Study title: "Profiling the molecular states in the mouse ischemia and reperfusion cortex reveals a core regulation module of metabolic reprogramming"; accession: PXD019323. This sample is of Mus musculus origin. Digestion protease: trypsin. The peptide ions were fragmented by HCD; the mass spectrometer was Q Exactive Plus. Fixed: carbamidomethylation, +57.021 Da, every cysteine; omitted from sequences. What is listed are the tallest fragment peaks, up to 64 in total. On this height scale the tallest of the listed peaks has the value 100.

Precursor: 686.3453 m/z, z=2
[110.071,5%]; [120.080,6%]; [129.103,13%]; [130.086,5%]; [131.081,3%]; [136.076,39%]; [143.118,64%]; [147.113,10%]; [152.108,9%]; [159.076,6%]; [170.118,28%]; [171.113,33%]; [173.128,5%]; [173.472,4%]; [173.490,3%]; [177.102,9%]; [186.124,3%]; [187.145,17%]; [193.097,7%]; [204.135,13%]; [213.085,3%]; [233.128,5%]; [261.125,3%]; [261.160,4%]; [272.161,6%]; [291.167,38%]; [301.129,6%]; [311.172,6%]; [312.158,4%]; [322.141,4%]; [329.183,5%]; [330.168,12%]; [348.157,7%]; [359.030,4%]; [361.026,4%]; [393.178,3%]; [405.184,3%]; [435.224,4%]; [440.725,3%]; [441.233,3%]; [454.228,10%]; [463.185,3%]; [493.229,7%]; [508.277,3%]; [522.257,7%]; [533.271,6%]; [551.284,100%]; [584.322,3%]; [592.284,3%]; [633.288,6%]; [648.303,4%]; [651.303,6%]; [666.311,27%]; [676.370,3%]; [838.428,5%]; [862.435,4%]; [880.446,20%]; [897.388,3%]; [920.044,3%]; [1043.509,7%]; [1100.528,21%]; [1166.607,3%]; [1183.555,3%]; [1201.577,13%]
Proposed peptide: AVTGYK[+86.0368]DPYSGK
P(correct): 90%
Lower-ranked matches: nothing close
Modified residues: hydroxyisobutyrylation on K6
Chemical formula: C62H94N14O21
Theoretical neutral mass: 1370.6718 Da
Error: +3.1 ppm
Intensity explained: 76%
Bonds covered: 10 of 11
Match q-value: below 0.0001
From protein: Plectin (Plec, Q9QXS1)
Organism: Mus musculus
Observed mass: 1370.676 Da
Stretches of unproven order: A1-V2
Peak annotations: 129.103 [y_1-H2O], 130.086 [y_1-NH3], 131.081 [int. TG-CO], 136.076 [Y immonium], 143.118 [a_2], 147.113 [y_1], 159.076 [int. TG], 171.113 [b_2], 186.124 [y_2-H2O], 204.135 [y_2], 233.128 [int. PY-CO], 261.125 [int. PY], 272.161 [b_3], 291.167 [y_3], 311.172 [b_4-H2O], 322.141 [int. TGY], 329.183 [b_4], 330.168 [int. K[+86.0368]D], 348.157 [int. PYS], 435.224 [int. GYK[+86.0368]], 440.725 [y_7++], 454.228 [y_4], 463.185 [int. DPYS], 493.229 [int. YK[+86.0368]D], 522.257 [y_8++], 533.271 [y_5-H2O], 551.284 [y_5], 592.284 [y_10-H2O++], 648.303 [y_6-H2O], 666.311 [y_6], 862.435 [y_7-H2O], 880.446 [y_7], 1043.509 [y_8], 1100.528 [y_9], 1183.555 [y_10-H2O], 1201.577 [y_10]